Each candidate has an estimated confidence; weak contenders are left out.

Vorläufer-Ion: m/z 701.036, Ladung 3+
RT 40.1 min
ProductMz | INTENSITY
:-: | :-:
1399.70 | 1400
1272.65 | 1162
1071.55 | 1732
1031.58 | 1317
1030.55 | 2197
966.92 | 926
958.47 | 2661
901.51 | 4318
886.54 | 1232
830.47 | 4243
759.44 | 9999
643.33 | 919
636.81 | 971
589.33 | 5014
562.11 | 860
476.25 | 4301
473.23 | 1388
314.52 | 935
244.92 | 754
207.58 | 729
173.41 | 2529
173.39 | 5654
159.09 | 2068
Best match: VKSDAAWAELEAAGLLVSDR 0.90
Modified residues: none; Calculated monoisotopic mass: 2100.0851 Da; Explained intensity: 66%; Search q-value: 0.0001; Observed mass: 2100.086 Da; Stretches of unproven order: V1-E9, V17-R20
What each peak is: 159.09 (W immonium), 476.25 (y4), 589.33 (y5), 759.44 (y7), 830.47 (y8), 901.51 (y9), 958.47 (b9), 1030.55 (y10), 1071.55 (b10), 1399.70 (b14)

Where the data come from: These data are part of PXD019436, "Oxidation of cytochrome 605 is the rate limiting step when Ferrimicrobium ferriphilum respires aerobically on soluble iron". The sample material stems from Ferrimicrobium acidiphilum DSM 19497. Experimental condition: run type: fraction series; strain: DSM 19497; material: cells; fraction: basic reverse phase fraction 10. Digested with trypsin. How were the spectra acquired? On Orbitrap Fusion, using HCD.